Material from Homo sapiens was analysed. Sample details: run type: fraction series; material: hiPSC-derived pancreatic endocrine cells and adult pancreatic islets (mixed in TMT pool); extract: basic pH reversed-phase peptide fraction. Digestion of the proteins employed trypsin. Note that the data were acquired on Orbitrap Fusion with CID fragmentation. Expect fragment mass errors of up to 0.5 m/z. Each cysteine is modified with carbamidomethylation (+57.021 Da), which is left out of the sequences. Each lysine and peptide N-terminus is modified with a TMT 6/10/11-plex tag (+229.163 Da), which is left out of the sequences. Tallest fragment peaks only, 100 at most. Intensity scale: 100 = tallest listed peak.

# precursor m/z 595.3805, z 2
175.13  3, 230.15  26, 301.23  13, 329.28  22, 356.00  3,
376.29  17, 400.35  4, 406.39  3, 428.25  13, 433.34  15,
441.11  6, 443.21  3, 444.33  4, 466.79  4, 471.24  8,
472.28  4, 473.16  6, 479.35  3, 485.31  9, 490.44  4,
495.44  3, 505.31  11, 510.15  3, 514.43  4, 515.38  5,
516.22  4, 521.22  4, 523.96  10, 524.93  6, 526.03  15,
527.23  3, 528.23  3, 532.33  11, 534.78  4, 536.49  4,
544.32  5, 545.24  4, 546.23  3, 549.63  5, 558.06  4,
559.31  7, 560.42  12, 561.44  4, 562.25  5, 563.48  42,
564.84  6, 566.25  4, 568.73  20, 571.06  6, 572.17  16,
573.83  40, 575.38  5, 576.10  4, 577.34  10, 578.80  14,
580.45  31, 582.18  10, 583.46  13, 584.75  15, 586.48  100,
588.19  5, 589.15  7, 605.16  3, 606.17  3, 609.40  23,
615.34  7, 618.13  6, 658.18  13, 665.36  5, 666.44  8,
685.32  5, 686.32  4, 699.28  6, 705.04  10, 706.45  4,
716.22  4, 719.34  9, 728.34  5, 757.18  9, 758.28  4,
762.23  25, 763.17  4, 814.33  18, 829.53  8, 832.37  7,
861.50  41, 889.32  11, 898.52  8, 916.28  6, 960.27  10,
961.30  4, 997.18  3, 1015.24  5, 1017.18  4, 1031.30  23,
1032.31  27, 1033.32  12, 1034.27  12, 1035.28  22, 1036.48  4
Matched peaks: 586.48 (parent-18^2), 861.50 (y6), 762.23 (y5), 329.28 (b1), 814.33 (b6), 376.29 (y1), 572.17 (b4), 428.25 (b2), 301.23 (a1), 505.31 (y2), 485.31 (b3), 685.32 (b5), 763.17 (y5 iso1), 400.35 (a2)
Assignment: VVGSLEK - confident
Formula: C48[13C]8H98N10[15N]2O15
Calculated monoisotopic mass: 1188.7484 Da
Precursor mass error: -1.6 ppm
Matched intensity: 29%
Bonds covered: 6 of 6
Protein match: Transmembrane protein with metallophosphoesterase domain (TMPPE, Q6ZT21)
Observed mass: 1188.746 Da
Order not fixed by the main ion series: none